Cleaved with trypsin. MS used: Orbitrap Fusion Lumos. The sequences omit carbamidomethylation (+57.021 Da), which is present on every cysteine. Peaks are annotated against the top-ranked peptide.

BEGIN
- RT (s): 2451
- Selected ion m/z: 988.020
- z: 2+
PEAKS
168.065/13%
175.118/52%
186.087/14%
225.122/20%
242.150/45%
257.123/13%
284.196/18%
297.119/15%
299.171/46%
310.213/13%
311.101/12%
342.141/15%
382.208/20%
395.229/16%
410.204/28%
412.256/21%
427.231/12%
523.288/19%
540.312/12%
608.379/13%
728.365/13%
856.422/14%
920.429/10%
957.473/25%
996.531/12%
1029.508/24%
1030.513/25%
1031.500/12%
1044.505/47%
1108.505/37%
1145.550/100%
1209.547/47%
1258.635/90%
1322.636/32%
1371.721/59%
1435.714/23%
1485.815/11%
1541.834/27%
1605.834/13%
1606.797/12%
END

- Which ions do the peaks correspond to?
  175.118: y1 | 225.122: b2-NH3 | 242.150: b2 | 284.196: int. GLL | 299.171: int. QGL | 410.204: b4-NH3 | 412.256: int. QGLL | 427.231: b4 | 523.288: b5-NH3 | 540.312: b5 | 728.365: y6-CH4SO | 856.422: y7-CH4SO | 920.429: y7 | 957.473: y8-CH4SO | 1044.505: y9-CH4SO | 1108.505: y9 | 1145.550: y10-CH4SO | 1209.547: y10 | 1258.635: y11-CH4SO | 1322.636: y11 | 1371.721: y12-CH4SO | 1435.714: y12 | 1541.834: y14-CH4SO | 1605.834: y14

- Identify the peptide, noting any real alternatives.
  1. LQQGLLLTSTQQQM[Oxidation]VDR, probability 99%

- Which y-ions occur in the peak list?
  y1, y7, y9, y10, y11, y12 and y14.

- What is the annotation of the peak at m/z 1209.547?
  The peak at m/z 1209.547 is assigned to y10, which represents the last 10 residues (TSTQQQMVDR), charge 1+.

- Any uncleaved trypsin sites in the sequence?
  Zero missed sites.

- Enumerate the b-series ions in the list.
  b2, b4 and b5.